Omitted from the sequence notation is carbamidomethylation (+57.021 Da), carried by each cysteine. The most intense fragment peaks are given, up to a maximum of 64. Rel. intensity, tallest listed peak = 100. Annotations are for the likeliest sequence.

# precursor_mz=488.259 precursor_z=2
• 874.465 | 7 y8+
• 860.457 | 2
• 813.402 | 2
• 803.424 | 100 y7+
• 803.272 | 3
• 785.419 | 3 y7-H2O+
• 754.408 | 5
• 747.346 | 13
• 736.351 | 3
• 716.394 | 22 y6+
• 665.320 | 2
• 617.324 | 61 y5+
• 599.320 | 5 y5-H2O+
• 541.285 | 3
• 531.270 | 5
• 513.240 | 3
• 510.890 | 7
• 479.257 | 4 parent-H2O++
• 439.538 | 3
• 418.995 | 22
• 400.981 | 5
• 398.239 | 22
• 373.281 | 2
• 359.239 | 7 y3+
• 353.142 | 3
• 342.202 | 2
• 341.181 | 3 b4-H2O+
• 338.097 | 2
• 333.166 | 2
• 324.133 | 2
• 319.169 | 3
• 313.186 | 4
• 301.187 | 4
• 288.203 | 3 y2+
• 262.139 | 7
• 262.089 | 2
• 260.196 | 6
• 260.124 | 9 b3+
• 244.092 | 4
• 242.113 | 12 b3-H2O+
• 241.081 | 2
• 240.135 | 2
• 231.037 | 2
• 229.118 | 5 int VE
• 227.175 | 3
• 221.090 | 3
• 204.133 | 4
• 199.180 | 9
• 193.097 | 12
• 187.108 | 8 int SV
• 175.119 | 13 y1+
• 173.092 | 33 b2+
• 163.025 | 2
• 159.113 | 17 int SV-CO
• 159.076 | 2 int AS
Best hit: TASVEEALR
Confidence in the match: confident, 99%
Runners-up: nothing close
Modified residues: none
Source protein: 1-deoxy-D-xylulose 5-phosphate reductoisomerase (dxr, O66722)
Neutral mass: 974.503 Da
Residues the ladder does not order: none

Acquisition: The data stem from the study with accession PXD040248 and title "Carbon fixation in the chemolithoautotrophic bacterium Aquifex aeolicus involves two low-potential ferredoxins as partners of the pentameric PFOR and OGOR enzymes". Derived from Aquifex aeolicus. Shotgun proteomic profiling of the chemolithoautotrophic hyperthermophile Aquifex aeolicus grown on hydrogen, thiosulfate and CO2, to check which carbon fixation enzymes (reverse TCA cycle, putative Wood-Ljungdahl-like pathway) are produced. These two runs are duplicate total-protein extracts prepared with the S-Trap method; there is no experimental contrast. Sample conditions: strain: VF5; material: cells; medium: SME mineral medium with H2/CO2 and thiosulfate; time: late exponential phase; extract: soluble fraction. enzyme=trypsin. The instrument was Q Exactive, and the fragmentation method was HCD.